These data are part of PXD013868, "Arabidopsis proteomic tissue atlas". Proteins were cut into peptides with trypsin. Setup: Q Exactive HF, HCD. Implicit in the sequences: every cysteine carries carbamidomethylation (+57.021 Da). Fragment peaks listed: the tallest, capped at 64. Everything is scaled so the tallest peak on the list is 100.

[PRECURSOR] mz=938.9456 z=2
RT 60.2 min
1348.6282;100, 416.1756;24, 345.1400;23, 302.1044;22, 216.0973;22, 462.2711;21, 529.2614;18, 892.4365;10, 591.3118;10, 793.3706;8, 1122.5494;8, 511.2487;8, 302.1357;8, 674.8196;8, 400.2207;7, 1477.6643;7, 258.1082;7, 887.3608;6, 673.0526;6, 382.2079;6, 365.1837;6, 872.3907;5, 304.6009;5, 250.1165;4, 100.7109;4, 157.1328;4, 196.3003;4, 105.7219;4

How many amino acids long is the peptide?
17 residues.

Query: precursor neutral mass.
1875.877 Da = 2 × (m/z − 1.00728).

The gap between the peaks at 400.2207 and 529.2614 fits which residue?
Observed 129.0407, residue mass 129.0426, matched to glutamate (E).

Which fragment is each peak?
157.1328 [a2]; 216.0973 [int. SQ]; 258.1082 [int. QE]; 302.1357 [int. VSD]; 345.1400 [int. SQE]; 382.2079 [b4-H2O]; 400.2207 [b4]; 416.1756 [int. ASQE]; 462.2711 [y4]; 511.2487 [y9 2+]; 529.2614 [b5]; 591.3118 [y5]; 674.8196 [y12 2+]; 793.3706 [y7]; 892.4365 [y8]; 1122.5494 [y10]; 1348.6282 [y12]; 1477.6643 [y13]

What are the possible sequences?
- IASQEPETEVSDEPFAK (0.99)

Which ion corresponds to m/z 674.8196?
Ion y12 2+ is the peak at m/z 674.8196: the last 12 residues (PETEVSDEPFAK), charge 2+.

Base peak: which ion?
The peak at m/z 1348.6282 comes from y12, that is, the last 12 residues (PETEVSDEPFAK), charge 1+.